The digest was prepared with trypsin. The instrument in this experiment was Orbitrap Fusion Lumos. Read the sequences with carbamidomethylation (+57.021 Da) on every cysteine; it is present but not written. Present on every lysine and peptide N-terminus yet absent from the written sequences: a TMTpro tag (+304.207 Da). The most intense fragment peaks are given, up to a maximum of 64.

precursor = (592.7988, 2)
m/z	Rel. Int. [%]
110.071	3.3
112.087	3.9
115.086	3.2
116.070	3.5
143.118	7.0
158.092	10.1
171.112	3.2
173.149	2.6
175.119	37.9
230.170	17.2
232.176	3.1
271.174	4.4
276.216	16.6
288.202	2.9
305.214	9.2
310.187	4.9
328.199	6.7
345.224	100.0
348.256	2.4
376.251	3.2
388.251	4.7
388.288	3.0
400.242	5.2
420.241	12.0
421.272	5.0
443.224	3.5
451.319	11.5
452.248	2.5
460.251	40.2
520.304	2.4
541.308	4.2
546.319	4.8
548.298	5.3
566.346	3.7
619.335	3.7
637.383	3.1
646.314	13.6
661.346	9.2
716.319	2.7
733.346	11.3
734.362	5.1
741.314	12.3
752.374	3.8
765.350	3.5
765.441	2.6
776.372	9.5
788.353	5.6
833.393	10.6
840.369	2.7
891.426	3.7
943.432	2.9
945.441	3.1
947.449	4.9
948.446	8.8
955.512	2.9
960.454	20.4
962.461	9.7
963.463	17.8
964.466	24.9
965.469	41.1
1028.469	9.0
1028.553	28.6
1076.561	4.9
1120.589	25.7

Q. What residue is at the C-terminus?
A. Arginine [R].

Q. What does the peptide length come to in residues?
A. 8 residues long.

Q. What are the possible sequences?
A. M[+15.9949]SADDGIR - near certain

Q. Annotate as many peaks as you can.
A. y3+ (345.22); y4+ (460.25); y1+ (175.12); y6+ (646.31); y7+ (733.35); b6-CH4SO+ (833.39); y1-NH3+ (158.09); b5-CH4SO+ (776.37); b4-CH4SO+ (661.35); intact tag (305.21); y3-NH3+ (328.20); b3-CH4SO+ (546.32); y2-NH3+ (271.17); imm(R-NH3) (112.09); y4-NH3+ (443.22); y2+ (288.20); y7-NH3+ (716.32); b5+ (840.37); b1+ (452.25)

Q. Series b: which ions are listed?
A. b1 and b5.

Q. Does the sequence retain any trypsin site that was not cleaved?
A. There are none.